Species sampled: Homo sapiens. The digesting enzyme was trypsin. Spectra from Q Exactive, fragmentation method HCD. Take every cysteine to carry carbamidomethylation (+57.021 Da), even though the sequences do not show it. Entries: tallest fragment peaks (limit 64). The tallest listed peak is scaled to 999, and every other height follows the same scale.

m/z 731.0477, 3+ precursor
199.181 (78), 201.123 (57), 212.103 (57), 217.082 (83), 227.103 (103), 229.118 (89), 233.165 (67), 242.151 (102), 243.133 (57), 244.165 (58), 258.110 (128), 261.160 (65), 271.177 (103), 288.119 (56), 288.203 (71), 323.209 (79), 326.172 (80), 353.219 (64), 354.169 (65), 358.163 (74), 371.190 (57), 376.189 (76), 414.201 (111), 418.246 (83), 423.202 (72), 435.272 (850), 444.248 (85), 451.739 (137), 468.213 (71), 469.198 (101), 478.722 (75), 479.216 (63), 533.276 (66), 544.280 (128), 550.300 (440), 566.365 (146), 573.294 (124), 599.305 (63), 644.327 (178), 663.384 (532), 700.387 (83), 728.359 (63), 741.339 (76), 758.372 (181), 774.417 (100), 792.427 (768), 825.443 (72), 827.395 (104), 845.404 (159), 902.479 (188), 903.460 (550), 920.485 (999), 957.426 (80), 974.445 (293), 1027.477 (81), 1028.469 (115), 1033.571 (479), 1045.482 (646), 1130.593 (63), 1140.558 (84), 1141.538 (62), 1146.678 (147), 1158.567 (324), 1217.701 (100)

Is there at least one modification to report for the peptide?
Modifications to report: none.

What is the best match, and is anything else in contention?
KSDLEANSEALIQEIDFLR
Certainty: 0.99

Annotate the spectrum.
y7: 920.485
y3: 435.272
y6: 792.427
b10: 1045.482
y7-NH3: 903.460
y5: 663.384
y8: 1033.571
y4: 550.300
b11: 1158.567
b9: 974.445
y7-H2O: 902.479
b7: 758.372
b6: 644.327
b8: 845.404
y7-H2O++: 451.739
QE internal: 258.110
b5: 573.294
b8-H2O++: 414.201
b8-H2O: 827.395
y2-NH3: 271.177
IQ internal: 242.151
y10: 1217.701
y13++: 774.417
DL internal: 229.118
b4: 444.248
b11-H2O: 1140.558
SE internal: 217.082
y3-NH3: 418.246
b10-H2O: 1027.477
b9-NH3: 957.426
IDF internal: 376.189
b7-NH3: 741.339
b9-H2O++: 478.722
DLE internal: 358.163
b8++: 423.202
y2: 288.203
FL-CO internal: 233.165
y4-NH3: 533.276
FL internal: 261.160
b9-NH3++: 479.216
b11-NH3: 1141.538
LE internal: 243.133
DL-CO internal: 201.123
SEA internal: 288.119

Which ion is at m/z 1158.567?
m/z 1158.567 is due to b11, that is, the first 11 residues (KSDLEANSEAL), charge 1+.